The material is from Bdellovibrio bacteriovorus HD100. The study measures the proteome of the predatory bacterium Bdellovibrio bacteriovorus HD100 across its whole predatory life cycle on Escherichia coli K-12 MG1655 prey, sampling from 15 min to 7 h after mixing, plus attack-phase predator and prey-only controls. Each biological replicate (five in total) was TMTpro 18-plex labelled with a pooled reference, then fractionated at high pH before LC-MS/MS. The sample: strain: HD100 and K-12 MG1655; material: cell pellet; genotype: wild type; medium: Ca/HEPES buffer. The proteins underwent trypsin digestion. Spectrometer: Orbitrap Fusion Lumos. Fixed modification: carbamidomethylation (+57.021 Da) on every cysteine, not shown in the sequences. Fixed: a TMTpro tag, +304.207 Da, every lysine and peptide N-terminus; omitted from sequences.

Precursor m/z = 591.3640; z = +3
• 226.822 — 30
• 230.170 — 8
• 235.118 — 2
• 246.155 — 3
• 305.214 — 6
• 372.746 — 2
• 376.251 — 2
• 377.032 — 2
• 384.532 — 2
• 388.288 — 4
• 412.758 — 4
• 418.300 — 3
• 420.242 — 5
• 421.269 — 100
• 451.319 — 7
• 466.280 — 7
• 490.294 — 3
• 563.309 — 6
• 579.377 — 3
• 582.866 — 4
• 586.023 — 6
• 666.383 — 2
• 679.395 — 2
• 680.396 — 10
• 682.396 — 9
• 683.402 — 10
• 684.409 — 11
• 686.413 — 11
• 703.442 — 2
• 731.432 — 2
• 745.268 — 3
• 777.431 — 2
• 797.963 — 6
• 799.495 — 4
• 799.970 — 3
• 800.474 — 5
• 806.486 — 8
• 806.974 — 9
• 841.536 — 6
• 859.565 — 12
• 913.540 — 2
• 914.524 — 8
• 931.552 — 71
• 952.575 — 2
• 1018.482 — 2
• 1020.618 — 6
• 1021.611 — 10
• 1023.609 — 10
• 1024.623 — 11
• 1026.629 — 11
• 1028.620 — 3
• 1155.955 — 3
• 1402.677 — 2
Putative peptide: LRELDPHKR
Conf.: 98%
Formula: C66[13C]14H136N20[15N]4O20; Bonds covered: 5 of 8; From protein: Large ribosomal subunit assembly factor BipA (typA, Q6MRF0); Location: 590-598; Taxon: Bdellovibrio bacteriovorus
Peak assignments: 235.12: internal PH, 305.21: whole tag, 372.75: y3++, 412.76: y4-NH3++, 418.30: b1, 421.27: y4++, 466.28: b5++, 686.41: b3-NH3, 703.44: b3, 799.50: b8++, 841.54: y4, 913.54: b5-H2O, 914.52: b5-NH3, 931.55: b5, 1028.62: b6